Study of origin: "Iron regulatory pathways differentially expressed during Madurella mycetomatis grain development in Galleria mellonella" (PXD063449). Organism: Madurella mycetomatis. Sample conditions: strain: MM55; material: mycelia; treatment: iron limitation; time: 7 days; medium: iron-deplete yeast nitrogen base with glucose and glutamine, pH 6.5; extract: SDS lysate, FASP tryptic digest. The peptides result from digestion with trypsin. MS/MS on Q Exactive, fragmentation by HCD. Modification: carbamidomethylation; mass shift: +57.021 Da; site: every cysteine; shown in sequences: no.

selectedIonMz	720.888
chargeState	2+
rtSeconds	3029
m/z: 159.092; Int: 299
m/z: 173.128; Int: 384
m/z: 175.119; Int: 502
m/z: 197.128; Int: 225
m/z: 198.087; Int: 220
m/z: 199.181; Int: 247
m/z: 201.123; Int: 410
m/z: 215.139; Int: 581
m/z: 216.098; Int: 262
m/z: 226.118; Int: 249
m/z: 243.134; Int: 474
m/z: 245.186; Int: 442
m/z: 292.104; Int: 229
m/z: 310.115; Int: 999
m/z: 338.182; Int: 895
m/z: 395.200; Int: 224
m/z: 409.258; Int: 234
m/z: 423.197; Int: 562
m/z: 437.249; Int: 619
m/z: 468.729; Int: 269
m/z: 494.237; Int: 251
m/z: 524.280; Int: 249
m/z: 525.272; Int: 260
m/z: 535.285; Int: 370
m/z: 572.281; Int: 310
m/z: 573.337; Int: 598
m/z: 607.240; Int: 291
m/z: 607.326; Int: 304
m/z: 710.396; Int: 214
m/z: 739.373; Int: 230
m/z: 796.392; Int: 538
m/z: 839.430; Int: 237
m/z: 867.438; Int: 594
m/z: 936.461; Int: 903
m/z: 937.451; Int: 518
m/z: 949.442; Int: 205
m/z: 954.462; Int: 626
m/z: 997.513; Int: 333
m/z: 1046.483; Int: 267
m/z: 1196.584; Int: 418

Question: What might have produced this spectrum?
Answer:
#1 LSHVSTGGGASLELL | 99%

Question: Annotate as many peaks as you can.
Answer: 936.461 -> b11-H2O | 338.182 -> b3 | 954.462 -> b11 | 437.249 -> b4 | 867.438 -> b10 | 215.139 -> int(LE-CO) | 796.392 -> b9 | 243.134 -> int(LE) | 245.186 -> y2 | 1196.584 -> b13 | 201.123 -> b2 | 173.128 -> a2 | 607.326 -> b6-H2O | 468.729 -> b11-H2O^2 | 216.098 -> int(TGG) | 525.272 -> b12-H2O^2 | 524.280 -> b5 | 409.258 -> a4 | 739.373 -> b8 | 198.087 -> int(TGG-H2O)

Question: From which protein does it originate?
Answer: Phosphoglycerate kinase (MMYC01_206016, A0A175W3X8), residues 389 to 403.